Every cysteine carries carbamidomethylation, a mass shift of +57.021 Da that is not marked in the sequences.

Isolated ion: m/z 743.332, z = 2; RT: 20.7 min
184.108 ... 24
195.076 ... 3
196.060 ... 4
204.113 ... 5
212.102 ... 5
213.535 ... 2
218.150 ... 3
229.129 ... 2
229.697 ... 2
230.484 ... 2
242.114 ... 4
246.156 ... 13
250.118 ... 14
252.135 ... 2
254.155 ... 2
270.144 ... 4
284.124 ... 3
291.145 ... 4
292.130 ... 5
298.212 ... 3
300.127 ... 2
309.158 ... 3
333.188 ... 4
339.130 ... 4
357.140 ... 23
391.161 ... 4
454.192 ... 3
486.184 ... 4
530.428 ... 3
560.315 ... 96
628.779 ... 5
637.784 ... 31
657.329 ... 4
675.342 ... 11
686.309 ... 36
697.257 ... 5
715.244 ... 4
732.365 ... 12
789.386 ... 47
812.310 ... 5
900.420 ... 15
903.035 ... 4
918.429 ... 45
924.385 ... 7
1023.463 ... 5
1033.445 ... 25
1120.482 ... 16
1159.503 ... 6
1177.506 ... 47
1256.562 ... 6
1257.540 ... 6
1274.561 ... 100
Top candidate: NPPGSDEGGN(+0.98)GGLSAR
ID confidence: 0.99
Formula: C58H92N20O26; Monoisotopic mass: 1484.6492 Da; Intensity explained: 88%; Protein match: MORN repeat-containing protein 5 (LMXM_22_1270, E9AVV9); Protein positions: 186-201; Order taken from the database: G11-L13, A15-R16
Fragment assignments: y14 1274.561, y6 560.315, y9 789.386, y13 1177.506, y10 918.429, y15^2 686.309, y14^2 637.784, y11 1033.445, a2 184.108, int(PGSD) 357.140, y12 1120.482, y10-H2O 900.420, y2 246.156, y8 732.365, y7 675.342, y14-NH3 1257.540, y13-H2O 1159.503, y14-H2O 1256.562, y14-H2O^2 628.779, b3-NH3 292.130, b2 212.102, int(PGSDE) 486.184, b3-H2O 291.145, y7-H2O 657.329, int(PGS) 242.114, y3 333.188, int(PPGSD) 454.192, b2-NH3 195.076, b3 309.158, y2-NH3 229.129, int(PPG) 252.135

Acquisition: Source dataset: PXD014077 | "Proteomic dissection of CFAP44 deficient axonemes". Sample origin: Leishmania mexicana MHOM/GT/2001/U1103. Proteins were cut into peptides with trypsin. Fragment spectra were generated by HCD and measured on Q Exactive.